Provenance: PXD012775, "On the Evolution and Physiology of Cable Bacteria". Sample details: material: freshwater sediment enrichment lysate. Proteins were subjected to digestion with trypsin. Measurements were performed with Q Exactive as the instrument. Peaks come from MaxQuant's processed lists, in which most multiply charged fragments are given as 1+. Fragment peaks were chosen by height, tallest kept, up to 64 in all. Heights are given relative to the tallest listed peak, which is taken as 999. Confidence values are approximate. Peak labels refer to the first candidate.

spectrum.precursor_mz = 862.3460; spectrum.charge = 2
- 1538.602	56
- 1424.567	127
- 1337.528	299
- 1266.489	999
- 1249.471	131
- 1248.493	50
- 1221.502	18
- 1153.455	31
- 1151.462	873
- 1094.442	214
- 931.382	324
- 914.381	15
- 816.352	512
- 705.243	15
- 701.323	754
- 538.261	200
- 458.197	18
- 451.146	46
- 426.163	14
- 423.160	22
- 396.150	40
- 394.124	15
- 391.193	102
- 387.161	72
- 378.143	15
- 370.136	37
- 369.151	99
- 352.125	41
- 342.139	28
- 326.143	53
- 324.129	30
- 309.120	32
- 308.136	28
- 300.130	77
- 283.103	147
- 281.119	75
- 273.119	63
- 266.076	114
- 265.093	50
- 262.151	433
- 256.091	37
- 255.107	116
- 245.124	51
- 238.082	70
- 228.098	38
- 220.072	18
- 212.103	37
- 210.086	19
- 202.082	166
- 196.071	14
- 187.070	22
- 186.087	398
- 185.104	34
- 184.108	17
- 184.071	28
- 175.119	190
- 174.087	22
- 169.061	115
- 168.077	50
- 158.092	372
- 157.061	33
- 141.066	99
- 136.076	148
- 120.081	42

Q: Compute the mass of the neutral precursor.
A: The m/z less the proton mass (1.00728), all multiplied by 2, is 1722.677 Da.

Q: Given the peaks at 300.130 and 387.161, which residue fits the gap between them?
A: The interval measures 87.031 and matches serine (S), residue mass 87.032.

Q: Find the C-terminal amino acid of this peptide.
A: R, arginine.

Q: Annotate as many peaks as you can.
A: 175.119 y1 +R, 262.151 y2 +S, 391.193 y3 +E, 538.261 y4 +F, 701.323 y5 +Y, 816.352 y6 +D, 931.382 y7 +D, 1094.442 y8 +Y, 1151.462 y9 +G, 1266.489 y10 +N[Deamidated], 1337.528 y11 +A, 1424.567 y12 +S, 1538.602 y13 +N, 186.087 b2 +NA, 300.130 b3 +N, 387.161 b4 +S, 458.197 b5 +A, 245.124 y2-NH3, 1249.471 y10-NH3, 168.077 b2-H2O, 169.061 b2-NH3, 283.103 b3-NH3, 369.151 b4-H2O, 370.136 b4-NH3, 158.092 a2, 174.087 int NS-CO, 184.071 int NS-H2O, 187.070 int AN[Deamidated], 202.082 int NS, 255.107 int ANS-H2O, 273.119 int ANS, 394.124 int YDD, 426.163 int DYF, 451.146 int N[Deamidated]GYD, 120.081 imm(F), 136.076 imm(Y)

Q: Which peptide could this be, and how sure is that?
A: {"NANSAN[Deamidated]GYDDYFESR": "99%"}

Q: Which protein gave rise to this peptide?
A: Uncharacterized protein (CDV28_14613, A0A521FZ02), residues 51 to 65.